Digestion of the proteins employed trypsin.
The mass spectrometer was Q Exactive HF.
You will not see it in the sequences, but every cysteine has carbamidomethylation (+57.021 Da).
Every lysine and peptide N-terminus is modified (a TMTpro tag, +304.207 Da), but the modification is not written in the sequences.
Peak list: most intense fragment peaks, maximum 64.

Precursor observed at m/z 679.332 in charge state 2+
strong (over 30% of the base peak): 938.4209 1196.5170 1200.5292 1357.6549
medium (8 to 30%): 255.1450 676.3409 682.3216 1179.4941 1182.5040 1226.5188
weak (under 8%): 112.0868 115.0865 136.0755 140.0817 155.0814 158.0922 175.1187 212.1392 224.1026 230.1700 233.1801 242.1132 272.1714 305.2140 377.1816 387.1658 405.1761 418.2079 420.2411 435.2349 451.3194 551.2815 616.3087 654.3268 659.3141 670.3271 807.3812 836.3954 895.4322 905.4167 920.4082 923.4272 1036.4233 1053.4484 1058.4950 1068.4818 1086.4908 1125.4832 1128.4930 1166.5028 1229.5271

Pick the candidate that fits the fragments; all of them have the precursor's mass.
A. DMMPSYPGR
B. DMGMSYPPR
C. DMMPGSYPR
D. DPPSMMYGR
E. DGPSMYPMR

DMMPGSYPR, listed as C. Series b and y, matched ions: 7 for A, 7 for B, 12 for C, 3 for D and 3 for E.

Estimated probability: 0.99
Peak assignments: 1357.6549 parent | 938.4209 y8 | 682.3216 b3 | 255.1450 y2-NH3 | 676.3409 y6 | 420.2411 b1 | 551.2815 b2 | 923.4272 b6 | 272.1714 y2 | 659.3141 y6-NH3 | 136.0755 imm(Y) | 807.3812 y7 | 175.1187 y1 | 1086.4908 b7 | 905.4167 b6-H2O | 836.3954 b5 | 654.3268 a3 | 242.1132 int(PGS) | 1058.4950 a7 | 418.2079 y3-NH3 | 435.2349 y3 | 224.1026 int(PGS-H2O) | 895.4322 a6 | 158.0922 y1-NH3 | 405.1761 int(PGSY) | 1068.4818 b7-H2O | 920.4082 y8-H2O | 112.0868 imm(R-NH3) | 305.2140 intact tag | 670.3271 parent-H2O++